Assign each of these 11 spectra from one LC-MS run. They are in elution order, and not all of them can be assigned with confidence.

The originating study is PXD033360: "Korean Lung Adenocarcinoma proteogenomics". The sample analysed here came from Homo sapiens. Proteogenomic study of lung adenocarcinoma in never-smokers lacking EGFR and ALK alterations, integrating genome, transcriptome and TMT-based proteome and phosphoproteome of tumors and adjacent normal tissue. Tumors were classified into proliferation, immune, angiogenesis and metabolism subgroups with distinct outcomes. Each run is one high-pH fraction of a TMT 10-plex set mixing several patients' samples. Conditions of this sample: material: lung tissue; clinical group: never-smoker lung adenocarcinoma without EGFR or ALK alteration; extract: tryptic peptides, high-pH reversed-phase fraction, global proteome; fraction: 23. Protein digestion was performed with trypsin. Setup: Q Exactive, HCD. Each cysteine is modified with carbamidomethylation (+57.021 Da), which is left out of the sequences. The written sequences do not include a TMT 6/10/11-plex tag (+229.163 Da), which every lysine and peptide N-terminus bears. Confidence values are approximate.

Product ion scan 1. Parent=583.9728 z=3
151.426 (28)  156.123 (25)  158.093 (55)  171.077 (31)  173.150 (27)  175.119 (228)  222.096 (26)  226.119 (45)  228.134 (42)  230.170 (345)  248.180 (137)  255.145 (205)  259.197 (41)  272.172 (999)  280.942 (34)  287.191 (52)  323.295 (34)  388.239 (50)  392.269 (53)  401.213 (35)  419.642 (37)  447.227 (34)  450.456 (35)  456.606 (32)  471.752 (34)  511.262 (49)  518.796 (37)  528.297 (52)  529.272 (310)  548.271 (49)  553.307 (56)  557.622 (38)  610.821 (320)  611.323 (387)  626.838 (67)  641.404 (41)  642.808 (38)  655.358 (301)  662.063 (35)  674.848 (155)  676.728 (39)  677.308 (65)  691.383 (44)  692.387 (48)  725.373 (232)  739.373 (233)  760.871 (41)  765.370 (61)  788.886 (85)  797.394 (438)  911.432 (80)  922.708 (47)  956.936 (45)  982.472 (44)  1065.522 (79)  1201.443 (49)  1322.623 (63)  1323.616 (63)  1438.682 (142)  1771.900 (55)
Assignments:
272.172	y2
611.323	b7^2+ isotope
230.170	cleaved tag
610.821	b7^2+
529.272	y4
739.373	b9^2+
175.119	y1
255.145	y2-17
674.848	b8^2+
677.308	b4
553.307	b6^2+
158.093	y1-17
287.191	b1
548.271	b3
511.262	y4-18
259.197	a1
401.213	y3
Candidates:
  GCTEAKDQEPR as its M+1 isotope (confidence 99%)
PTMs: only the fixed ones
Elemental formula: C66[13C]8H123N19[15N]2O25S
Protein match: CD177 antigen (CD177, Q8N6Q3)

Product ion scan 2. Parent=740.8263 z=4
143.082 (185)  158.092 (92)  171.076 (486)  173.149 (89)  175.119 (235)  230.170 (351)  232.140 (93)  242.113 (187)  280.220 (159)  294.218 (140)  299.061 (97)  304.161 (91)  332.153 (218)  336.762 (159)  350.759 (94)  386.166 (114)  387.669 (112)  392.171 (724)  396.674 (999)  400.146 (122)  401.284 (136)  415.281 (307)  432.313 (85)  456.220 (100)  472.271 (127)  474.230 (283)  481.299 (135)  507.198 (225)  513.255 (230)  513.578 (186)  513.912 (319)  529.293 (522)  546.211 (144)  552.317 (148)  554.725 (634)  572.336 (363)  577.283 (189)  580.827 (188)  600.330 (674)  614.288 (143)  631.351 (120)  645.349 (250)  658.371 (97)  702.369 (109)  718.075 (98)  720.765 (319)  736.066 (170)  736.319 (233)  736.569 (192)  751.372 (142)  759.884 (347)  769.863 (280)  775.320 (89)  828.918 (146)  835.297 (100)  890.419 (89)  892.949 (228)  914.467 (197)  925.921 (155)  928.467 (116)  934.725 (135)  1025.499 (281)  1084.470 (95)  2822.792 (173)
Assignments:
396.674	y6^2+
392.171	y3
554.725	y9^2+
230.170	cleaved tag
759.884	b9^2+
720.765	y12^2+
415.281	b3^2+
645.349	b7^2+
175.119	y1
736.319	precursor-17^4+ isotope
507.198	y4
332.153	y5^2+
736.569	precursor-17^4+ 2nd isotope
580.827	b6^2+
736.066	precursor-17^4+
925.921	b12^2+
552.317	b5^2+
546.211	y9-17^2+
751.372	b9-17^2+
294.218	b1^2+
387.669	y6-18^2+
702.369	b8^2+
835.297	y14^2+
350.759	b2^2+
232.140	y2
158.092	y1-17
775.320	y6-17
Candidates:
  KLECNGENDCGDNSDERDCGR as its M+2 isotope (confidence 99%)
PTMs: only the fixed ones
Elemental formula: C107[13C]8H186N36[15N]2O47S3
Protein match: Complement component C6 (C6, P13671)

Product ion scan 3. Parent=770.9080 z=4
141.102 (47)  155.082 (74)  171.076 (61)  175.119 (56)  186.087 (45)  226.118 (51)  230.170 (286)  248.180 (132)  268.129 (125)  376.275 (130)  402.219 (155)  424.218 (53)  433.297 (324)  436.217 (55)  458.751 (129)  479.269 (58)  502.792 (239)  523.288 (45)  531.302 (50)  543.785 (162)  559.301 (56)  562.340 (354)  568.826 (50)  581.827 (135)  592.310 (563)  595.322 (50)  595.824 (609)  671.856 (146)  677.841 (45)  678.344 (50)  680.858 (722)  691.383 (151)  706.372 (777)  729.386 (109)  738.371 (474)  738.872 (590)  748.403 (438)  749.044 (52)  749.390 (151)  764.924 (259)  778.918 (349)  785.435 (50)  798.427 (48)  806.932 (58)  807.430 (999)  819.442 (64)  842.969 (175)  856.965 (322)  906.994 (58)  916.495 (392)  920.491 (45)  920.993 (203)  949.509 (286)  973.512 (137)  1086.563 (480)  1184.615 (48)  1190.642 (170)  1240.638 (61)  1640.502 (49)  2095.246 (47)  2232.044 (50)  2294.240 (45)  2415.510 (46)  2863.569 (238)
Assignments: no ion series assigned
Candidates: none found

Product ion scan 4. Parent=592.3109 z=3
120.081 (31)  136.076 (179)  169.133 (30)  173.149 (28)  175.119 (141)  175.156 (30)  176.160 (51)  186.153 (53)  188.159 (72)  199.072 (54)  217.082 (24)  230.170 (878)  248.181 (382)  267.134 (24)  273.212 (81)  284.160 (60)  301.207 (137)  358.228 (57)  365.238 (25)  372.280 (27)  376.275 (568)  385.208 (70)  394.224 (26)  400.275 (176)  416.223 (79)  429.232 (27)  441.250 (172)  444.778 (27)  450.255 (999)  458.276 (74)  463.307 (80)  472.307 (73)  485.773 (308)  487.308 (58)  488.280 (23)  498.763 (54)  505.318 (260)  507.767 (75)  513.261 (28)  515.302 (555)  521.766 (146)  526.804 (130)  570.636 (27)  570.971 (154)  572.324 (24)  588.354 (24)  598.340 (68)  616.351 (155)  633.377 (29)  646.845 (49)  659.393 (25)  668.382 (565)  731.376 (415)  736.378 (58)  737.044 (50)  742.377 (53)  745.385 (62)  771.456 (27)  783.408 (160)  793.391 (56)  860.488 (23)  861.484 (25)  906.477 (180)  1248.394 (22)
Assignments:
230.170	cleaved tag
376.275	y1
668.382	y3
515.302	b3
731.376	b5
505.318	y2
136.076	Imm-Y
400.275	b2
783.408	y4
616.351	b4
570.971	precursor-64^3+ isotope
301.207	b1
273.212	a1
598.340	b4-18
487.308	a3
513.261	y6-18^2+
570.636	precursor-64^3+
372.280	a2
588.354	a4
Candidates:
  AVDTDM[Oxidation]IDYEK as its M+1 isotope (confidence 90%)
PTMs: oxidation on M6
Elemental formula: C71[13C]8H126N14[15N]2O27S
Protein match: Nucleoside diphosphate phosphatase ENTPD5 (ENTPD5, O75356)

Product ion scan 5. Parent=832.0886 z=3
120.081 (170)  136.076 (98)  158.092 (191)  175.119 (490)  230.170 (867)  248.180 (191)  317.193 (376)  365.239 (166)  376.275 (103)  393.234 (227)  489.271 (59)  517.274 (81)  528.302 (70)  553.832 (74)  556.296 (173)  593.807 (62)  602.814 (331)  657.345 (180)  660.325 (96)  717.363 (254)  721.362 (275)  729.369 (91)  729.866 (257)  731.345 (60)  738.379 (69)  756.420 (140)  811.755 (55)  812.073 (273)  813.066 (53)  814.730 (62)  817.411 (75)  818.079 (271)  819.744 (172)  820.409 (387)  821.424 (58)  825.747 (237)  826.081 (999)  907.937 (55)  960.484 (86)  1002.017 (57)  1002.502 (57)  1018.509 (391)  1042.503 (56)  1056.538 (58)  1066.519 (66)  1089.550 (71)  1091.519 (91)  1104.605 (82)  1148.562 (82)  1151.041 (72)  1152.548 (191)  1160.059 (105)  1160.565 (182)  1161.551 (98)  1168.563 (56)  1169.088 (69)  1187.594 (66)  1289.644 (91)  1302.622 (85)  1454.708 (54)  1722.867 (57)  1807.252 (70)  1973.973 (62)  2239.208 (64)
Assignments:
826.081	precursor-17^3+
230.170	cleaved tag
175.119	y1
1018.509	b6
317.193	y3
602.814	y11^2+
721.362	y7
729.866	y13-17^2+
825.747	precursor-18^3+
393.234	b1
158.092	y1-17
1160.565	b18^2+ isotope
657.345	b3
556.296	b2
120.081	Imm-F
365.239	a1
756.420	b4
1160.059	b18^2+
136.076	Imm-Y
660.325	y12^2+
1289.644	b8
729.369	y13-18^2+
960.484	y17-18^2+
1302.622	y12-17
517.274	y5
528.302	a2
738.379	y13^2+
1187.594	y11-17
593.807	y11-18^2+
1042.503	y18-17^2+
Candidates:
  YYTVFDRDNNRVGFAEAAR as its M+1 isotope (confidence 99%)
PTMs: only the fixed ones
Elemental formula: C108[13C]4H166N31[15N]O33
Protein match: Cathepsin D (CTSD, P07339)

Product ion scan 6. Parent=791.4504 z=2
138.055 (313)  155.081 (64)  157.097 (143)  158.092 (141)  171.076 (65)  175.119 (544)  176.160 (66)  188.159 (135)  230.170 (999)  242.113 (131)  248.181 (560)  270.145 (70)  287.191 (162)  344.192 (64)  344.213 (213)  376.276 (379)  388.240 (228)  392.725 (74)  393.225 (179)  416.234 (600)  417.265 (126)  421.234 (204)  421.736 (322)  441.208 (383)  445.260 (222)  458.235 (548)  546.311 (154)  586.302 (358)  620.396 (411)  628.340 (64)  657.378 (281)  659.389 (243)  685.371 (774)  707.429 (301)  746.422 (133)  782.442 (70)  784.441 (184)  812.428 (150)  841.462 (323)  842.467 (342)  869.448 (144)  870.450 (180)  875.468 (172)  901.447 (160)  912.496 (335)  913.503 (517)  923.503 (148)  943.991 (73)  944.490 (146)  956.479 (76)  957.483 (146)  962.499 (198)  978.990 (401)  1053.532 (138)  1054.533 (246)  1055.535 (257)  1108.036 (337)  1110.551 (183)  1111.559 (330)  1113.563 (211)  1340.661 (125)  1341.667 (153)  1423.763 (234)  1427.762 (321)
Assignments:
230.170	cleaved tag
620.396	y3
376.276	y1
707.429	y4
659.389	b4
445.260	b2
344.213	b1
962.499	b7
875.468	b6
546.311	b3
923.503	y6
944.490	b7-18
746.422	b5
417.265	a2
782.442	precursor-18^2+
Candidates:
  NTTLSESPFK (confidence 99%)
PTMs: only the fixed ones
Elemental formula: C65[13C]8H118N14[15N]2O22
Protein match: Inorganic pyrophosphatase (PPA1, Q15181)

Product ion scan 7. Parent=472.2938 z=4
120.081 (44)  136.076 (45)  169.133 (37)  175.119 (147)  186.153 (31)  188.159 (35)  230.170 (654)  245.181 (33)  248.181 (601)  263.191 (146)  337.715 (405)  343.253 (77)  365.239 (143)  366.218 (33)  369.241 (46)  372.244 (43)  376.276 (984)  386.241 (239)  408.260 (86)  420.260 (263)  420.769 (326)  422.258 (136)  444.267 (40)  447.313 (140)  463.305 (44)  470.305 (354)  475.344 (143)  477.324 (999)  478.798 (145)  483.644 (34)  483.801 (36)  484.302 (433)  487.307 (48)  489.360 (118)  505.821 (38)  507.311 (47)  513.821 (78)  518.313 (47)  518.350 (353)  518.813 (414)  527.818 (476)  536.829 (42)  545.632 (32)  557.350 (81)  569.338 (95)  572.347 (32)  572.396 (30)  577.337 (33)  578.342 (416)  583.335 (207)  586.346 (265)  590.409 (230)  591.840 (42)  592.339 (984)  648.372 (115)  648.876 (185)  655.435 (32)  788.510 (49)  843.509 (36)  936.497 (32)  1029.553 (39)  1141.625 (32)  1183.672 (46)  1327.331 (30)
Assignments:
376.276	y1
230.170	cleaved tag
518.350	y3
586.346	b8^2+
478.798	b6^2+
447.313	y2
422.258	b5^2+
843.509	b5
577.337	b8-18^2+
Candidates:
  RNVMILTNPVAAK as its M+1 isotope (confidence 99%)
PTMs: only the fixed ones
Elemental formula: C78[13C]8H151N21[15N]2O21S
Protein match: Testin (TES, Q9UGI8)

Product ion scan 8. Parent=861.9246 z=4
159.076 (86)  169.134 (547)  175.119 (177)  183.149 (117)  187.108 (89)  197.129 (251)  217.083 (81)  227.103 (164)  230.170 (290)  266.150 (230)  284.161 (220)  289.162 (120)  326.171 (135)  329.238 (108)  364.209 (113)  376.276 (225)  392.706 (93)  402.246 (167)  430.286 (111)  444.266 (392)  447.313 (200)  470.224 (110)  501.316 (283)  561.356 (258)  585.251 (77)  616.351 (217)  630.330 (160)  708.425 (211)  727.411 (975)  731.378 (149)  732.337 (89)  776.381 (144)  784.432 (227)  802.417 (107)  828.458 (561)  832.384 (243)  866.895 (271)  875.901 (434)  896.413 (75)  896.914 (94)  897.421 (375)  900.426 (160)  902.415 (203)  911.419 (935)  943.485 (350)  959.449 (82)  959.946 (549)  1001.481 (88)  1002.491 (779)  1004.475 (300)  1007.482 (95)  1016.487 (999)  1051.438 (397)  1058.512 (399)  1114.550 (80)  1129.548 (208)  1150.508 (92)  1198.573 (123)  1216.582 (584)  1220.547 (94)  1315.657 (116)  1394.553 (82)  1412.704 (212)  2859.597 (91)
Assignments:
1016.487	b18^2+
727.411	y6
911.419	b16^2+
1216.582	y11
828.458	y7
959.946	b17^2+
169.134	int. PV-28
875.901	b15^2+
1058.512	y9
444.266	b2
943.485	y8
1004.475	b8
230.170	cleaved tag
501.316	y4
866.895	b15-18^2+
197.129	int. PV
832.384	b14^2+
266.150	int. PVS-18
284.161	int. PVS
1412.704	y13
1129.548	y10
902.415	b16-18^2+
175.119	y1
402.246	y3
227.103	int. PE
630.330	b4
731.378	b5
326.171	int. PEV
1198.573	y11-18
289.162	y2
1315.657	y12
364.209	y6^2+
470.224	int. PVSAD
329.238	b1
802.417	b6
1007.482	b18-18^2+
1220.547	b10
187.108	int. VS
159.076	int. AS
217.083	int. SE
1114.550	b20^2+
585.251	int. PVSADD
Candidates:
  VDGETASDSESRAESAPLPVSADDTPEVLNR as its M+1 isotope (confidence 99%)
PTMs: only the fixed ones
Elemental formula: C139[13C]4H232N39[15N]O58
Protein match: Phosphatidate cytidylyltransferase 2 (CDS2, O95674)

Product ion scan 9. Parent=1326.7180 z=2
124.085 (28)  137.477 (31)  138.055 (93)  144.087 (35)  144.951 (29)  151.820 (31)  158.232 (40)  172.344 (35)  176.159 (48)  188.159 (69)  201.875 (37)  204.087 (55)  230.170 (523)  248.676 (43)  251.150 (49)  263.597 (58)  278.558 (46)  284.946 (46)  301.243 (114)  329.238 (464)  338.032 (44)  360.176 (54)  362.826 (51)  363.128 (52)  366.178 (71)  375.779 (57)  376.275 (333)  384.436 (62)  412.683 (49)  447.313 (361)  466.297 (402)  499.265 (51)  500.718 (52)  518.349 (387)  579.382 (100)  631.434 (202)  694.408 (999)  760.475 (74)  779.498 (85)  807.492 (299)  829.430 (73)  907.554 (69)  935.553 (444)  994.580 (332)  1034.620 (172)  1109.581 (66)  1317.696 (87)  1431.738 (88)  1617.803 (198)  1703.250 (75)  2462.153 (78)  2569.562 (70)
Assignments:
694.408	b4
230.170	cleaved tag
329.238	b1
935.553	b6
466.297	b2
518.349	y3
447.313	y2
376.275	y1
994.580	y7
807.492	b5
631.434	y4
1617.803	y13
1034.620	b7
301.243	a1
579.382	b3
1431.738	y11
1317.696	precursor-17^2+
779.498	a5
760.475	y5
829.430	b13^2+
366.178	int. HLD
907.554	a6
251.150	int. HL
Candidates:
  VHLDIQVGEHANDYAEIAAK as its M+1 isotope (confidence 99%)
PTMs: only the fixed ones
Elemental formula: C112[13C]8H189N29[15N]2O36
Protein match: Transmembrane emp24 domain-containing protein 9 (TMED9, Q9BVK6)

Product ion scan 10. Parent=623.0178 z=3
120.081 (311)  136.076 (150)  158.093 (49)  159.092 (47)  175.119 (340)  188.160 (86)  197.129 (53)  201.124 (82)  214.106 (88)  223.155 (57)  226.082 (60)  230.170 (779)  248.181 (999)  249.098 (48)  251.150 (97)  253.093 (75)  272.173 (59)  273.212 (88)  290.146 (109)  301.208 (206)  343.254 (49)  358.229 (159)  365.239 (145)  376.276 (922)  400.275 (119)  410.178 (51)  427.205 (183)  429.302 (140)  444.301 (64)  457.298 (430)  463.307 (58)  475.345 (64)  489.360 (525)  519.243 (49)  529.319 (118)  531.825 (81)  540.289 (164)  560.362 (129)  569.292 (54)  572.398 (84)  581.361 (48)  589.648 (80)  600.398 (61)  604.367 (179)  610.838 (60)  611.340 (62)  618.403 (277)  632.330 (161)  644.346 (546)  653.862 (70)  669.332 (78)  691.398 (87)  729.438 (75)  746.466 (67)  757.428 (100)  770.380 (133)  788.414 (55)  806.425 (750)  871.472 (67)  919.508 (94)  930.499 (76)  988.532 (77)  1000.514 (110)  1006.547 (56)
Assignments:
376.276	y1
230.170	cleaved tag
806.425	b6
489.360	y2
457.298	b3
120.081	Imm-F
618.403	y3
301.208	b1
604.367	b4
358.229	b2
429.302	a3
919.508	b7
273.212	a1
691.398	b5
201.124	int. LS
988.532	b8-18
729.438	y4-17
746.466	y4
600.398	y3-18
1006.547	b8
788.414	b6-18
Candidates:
  AGVFSDLSNQELK as its M+1 isotope (confidence 99%)
PTMs: only the fixed ones
Elemental formula: C77[13C]8H138N18[15N]2O26
Protein match: Diamine oxidase [copper-containing] (AOC1, P19801)

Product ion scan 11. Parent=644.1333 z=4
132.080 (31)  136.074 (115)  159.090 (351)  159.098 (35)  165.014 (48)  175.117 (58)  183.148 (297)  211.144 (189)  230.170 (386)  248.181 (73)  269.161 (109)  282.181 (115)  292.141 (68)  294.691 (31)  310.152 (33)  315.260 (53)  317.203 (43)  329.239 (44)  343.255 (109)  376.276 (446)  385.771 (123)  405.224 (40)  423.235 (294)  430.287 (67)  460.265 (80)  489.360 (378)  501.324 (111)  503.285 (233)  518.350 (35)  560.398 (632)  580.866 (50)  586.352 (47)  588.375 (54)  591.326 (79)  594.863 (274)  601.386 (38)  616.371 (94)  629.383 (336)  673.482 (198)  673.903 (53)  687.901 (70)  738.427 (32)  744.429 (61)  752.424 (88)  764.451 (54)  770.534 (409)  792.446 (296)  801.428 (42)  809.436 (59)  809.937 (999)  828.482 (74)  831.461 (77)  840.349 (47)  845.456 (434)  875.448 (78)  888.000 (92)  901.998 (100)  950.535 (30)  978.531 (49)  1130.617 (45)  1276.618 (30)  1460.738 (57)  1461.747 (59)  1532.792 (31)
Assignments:
809.937	b9^2+
560.398	y3
376.276	y1
845.456	b10^2+
770.534	y5
230.170	cleaved tag
489.360	y2
159.090	Imm-W
183.148	int. IP-28
594.863	b6^2+
503.285	b2
673.482	y4
211.144	int. IP
385.771	y5^2+
282.181	int. AIP
343.255	b1
901.998	b11^2+
616.371	b3
752.424	b8^2+
831.461	b5
687.901	b7^2+
744.429	b4
588.375	a3
315.260	a1
586.352	b6-17^2+
801.428	b9-17^2+
Candidates:
  LCIQSKWEDAIPLALK as its M+1 isotope (confidence 99%)
PTMs: only the fixed ones
Elemental formula: C110[13C]12H201N24[15N]3O30S
Protein match: Leukotriene A-4 hydrolase (LTA4H, P09960)